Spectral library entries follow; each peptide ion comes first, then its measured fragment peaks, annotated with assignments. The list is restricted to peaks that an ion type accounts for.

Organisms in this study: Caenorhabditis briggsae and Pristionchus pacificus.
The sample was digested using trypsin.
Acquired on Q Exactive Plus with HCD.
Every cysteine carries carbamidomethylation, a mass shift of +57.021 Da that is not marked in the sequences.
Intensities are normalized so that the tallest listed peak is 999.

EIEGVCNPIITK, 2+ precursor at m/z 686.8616
102.06 274 a1
129.10 181 y1-H2O
130.09 55 y1-NH3
133.04 69 Imm-C(cam)
147.11 201 y1
157.10 36 internal-GV
187.07 227 internal-EG
215.14 999 a2
225.12 380 b2-H2O
230.15 34 y2-H2O
243.13 314 b2
248.16 444 y2
268.13 42 internal-EGV-H2O
275.08 65 internal-CN
286.14 48 internal-EGV
325.19 31 internal-NPI
354.17 117 b3-H2O
361.24 190 y3
372.18 63 b3
411.19 243 b4-H2O
423.23 101 y7++
429.20 61 b4
464.25 30 y8-NH3++
485.22 51 internal-CNPI
510.26 81 b5-H2O
565.80 59 y10++
571.38 322 y5
828.43 38 y7-NH3
845.46 794 y7
944.53 118 y8
1001.55 459 y9
1130.59 447 y10
ID confidence: firm

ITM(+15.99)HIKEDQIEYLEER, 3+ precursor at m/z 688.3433
175.12 154 y1
187.14 175 a2
215.14 180 b2
243.13 92 internal-IE
244.09 62 internal-DQ
304.16 300 y2
433.20 234 y3
471.24 71 a4
492.75 169 b8++
499.23 95 b4
546.29 353 y4
548.26 228 b9-NH3++
556.77 312 b9++
612.32 162 b5
613.32 228 b10++
650.65 176 y15+++
667.01 225 precursor-CH4SO+++
677.84 154 b11++
682.34 155 precursor-H2O+++
682.67 268 precursor-NH3+++
709.35 762 y5
726.36 140 y11++
759.37 80 b12++
759.87 93 b12++ M+1
782.89 96 y12++
820.38 76 y6-H2O
838.40 999 y6
851.43 246 y13++
892.94 86 y14-CH4SO++
924.94 192 y14++
943.46 69 y15-CH4SO++
951.48 303 y7
975.47 83 y15++
1112.54 139 b9
ID confidence: firm